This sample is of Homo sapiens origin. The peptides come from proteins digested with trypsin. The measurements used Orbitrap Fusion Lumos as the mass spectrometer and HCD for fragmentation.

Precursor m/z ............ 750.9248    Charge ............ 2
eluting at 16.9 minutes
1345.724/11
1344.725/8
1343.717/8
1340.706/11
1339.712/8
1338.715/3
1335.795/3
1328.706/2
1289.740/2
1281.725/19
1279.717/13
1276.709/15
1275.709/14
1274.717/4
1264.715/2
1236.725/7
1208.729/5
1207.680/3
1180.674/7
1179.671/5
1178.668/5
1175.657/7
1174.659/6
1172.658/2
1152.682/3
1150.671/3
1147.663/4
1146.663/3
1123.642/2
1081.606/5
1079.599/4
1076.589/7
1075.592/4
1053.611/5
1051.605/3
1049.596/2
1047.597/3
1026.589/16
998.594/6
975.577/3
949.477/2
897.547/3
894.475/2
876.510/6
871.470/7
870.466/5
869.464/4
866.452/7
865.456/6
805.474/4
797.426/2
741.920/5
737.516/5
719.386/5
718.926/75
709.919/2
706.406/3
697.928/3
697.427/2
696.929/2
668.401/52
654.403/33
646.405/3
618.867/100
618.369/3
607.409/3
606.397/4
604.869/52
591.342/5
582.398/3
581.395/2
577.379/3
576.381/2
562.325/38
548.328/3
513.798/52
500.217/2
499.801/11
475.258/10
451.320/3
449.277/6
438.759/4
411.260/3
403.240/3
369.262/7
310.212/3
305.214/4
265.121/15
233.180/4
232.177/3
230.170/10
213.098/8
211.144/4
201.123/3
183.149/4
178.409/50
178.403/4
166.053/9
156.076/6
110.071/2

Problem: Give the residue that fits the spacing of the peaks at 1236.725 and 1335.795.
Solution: The gap amounts to 99.070; the matching residue is valine (V) at residue mass 99.068.

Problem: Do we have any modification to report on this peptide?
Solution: Yes, the peptide carries a TMTpro tag on the N-terminus, a TMTpro tag on K1, carbamidomethylation on C2 and oxidation on M7.

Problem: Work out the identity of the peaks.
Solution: y1 +M[Oxidation] 166.053, y2 +V 265.121, y4 +PI 475.258, b1 +[TMTpro]-K[TMTpro] 737.516, b2 +C[Carbamidomethyl] 897.547, b3 +E 1026.589, b4 +P 1123.642, b4++ 562.325, b5 +I 1236.725, b5++ 618.867, b6 +V 1335.795, b6++ 668.401, y2-CH4SO 201.123, y4-CH4SO 411.260, a3 998.594, a5 1208.729, precursor-CH4SO++ 718.926, precursor-H2O++ 741.920, int PIV 310.212, int C[Carbamidomethyl]EPI 500.217, whole tag 305.214

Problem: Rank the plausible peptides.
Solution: [TMTpro]-K[TMTpro]C[Carbamidomethyl]EPIVM[Oxidation]
Confidence in the match: secure

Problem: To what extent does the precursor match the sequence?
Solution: The theoretical m/z is 750.9241, which gives an error of +0.9 ppm.

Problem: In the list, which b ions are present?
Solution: b1, b2, b3, b4, b5 and b6.